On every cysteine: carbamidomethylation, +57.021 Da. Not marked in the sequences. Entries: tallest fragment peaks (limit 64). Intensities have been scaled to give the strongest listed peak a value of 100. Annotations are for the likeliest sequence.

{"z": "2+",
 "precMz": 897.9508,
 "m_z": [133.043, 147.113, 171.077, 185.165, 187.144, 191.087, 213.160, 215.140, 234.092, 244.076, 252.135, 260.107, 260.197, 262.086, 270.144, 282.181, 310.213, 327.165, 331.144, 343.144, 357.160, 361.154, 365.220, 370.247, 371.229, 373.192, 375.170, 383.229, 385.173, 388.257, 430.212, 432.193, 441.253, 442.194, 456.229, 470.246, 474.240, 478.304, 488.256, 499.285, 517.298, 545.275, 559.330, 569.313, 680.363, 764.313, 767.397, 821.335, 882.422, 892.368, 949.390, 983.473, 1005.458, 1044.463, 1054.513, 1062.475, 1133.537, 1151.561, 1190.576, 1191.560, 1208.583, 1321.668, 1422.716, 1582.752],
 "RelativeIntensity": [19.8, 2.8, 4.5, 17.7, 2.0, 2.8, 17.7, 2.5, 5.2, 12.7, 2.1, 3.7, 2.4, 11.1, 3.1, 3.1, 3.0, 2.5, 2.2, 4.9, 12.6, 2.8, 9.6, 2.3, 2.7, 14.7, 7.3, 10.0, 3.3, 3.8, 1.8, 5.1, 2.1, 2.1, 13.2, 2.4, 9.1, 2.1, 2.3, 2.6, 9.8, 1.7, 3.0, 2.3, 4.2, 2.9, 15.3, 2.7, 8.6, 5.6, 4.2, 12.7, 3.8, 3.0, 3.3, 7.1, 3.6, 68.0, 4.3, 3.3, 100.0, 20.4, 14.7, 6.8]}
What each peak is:
y_1 +K	147.113
y_2 +I	260.197
y_3 +Q	388.257
y_4 +E	517.298
y_5 +Y	680.363
y_6 +S	767.397
y_7 +D	882.422
y_8 +T	983.473
y_9 +A	1054.513
y_10 +P	1151.561
y_11 +G	1208.583
y_12 +L	1321.668
y_13 +T	1422.716
y_14 +C	1582.752
b_2 +IV	213.160
b_3 +C	373.192
b_4 +T	474.240
y_3-H2O	370.247
y_3-NH3	371.229
y_4-H2O	499.285
y_11-H2O	1190.576
y_11-NH3	1191.560
b_4-H2O	456.229
b_5-H2O	569.313
a_2	185.165
internal TL-CO	187.144
internal TL	215.140
internal CT-CO	234.092
internal CT-H2O	244.076
internal PAT-H2O	252.135
internal VC	260.107
internal CT	262.086
internal PAT	270.144
internal GPAT	327.165
internal VCT-H2O	343.144
internal CTL-H2O	357.160
internal VCT	361.154
internal CTL	375.170
internal PATD	385.173
internal CTLG	432.193
C(cam) immonium	133.043
Rank 1: IVCTLGPATDSYEQIK, probability 99%
PTMs: only the fixed ones
Monoisotopic mass: 1793.8870 Da
Error: +0.1 ppm
Share of listed intensity explained: 84%
Backbone bonds with an ion: 14 of 15
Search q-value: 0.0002
Neutral mass: 1793.887 Da
Residues whose order the peaks leave open: I1-V2

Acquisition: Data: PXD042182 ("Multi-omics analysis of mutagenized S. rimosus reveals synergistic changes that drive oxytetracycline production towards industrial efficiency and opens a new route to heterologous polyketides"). Sample: Streptomyces rimosus subsp. rimosus. Conditions of this sample: material: cells. Proteolysis: trypsin. MS used: Q Exactive HF. Multiply charged fragments may be listed at their singly charged m/z, since the data were charge-deconvoluted.